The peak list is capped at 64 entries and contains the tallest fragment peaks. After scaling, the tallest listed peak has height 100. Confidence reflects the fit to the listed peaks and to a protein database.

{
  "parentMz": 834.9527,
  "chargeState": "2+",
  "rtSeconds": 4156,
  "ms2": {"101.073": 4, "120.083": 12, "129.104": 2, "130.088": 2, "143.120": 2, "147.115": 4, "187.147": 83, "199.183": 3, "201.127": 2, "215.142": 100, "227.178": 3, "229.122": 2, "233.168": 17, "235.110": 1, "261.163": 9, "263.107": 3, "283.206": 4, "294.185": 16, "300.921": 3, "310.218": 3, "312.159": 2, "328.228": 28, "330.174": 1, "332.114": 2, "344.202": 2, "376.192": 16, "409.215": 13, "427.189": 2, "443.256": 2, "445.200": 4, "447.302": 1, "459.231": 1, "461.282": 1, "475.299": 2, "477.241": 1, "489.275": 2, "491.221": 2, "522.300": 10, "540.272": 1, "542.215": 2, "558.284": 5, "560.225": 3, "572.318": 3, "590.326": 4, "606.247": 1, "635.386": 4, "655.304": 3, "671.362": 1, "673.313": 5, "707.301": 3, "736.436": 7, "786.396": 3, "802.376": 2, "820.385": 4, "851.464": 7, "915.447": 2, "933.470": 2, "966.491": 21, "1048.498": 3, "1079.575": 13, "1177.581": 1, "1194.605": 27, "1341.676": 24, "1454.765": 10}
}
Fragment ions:
immonium F: 120.083
y1-H2O: 129.104
y1-NH3: 130.088
y1: 147.115
a2: 187.147
int LL-CO: 199.183
int DI-CO: 201.127
b2: 215.142
int LL: 227.178
int DI: 229.122
int LF-CO: 233.168
int FD-CO: 235.110
int LF: 261.163
int FD: 263.107
y2: 294.185
b3-H2O: 310.218
int DTL-H2O: 312.159
b3: 328.228
int DTL: 330.174
int DDT: 332.114
int LFD: 376.192
y3: 409.215
int DTLL: 443.256
int IDDT: 445.200
a4: 447.302
b4: 475.299
int LLFD: 489.275
int FDID: 491.221
y4: 522.300
b5-H2O: 572.318
b5: 590.326
y5: 635.386
y6: 736.436
y7: 851.464
b8: 933.470
y8: 966.491
y9: 1079.575
y10-NH3: 1177.581
y10: 1194.605
y11: 1341.676
y12: 1454.765
Proposed sequence: TLLFDIDDTLLDFK (prob. 99%)
Modified residues: none
Formula: C78H121N15O25
Error: +15.0 ppm
Cleavages seen: 12 of 13

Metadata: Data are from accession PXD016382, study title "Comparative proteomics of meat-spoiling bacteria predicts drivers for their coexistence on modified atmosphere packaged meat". Digestion enzyme: trypsin. The instrument was Q Exactive HF-X, and the fragmentation method was HCD.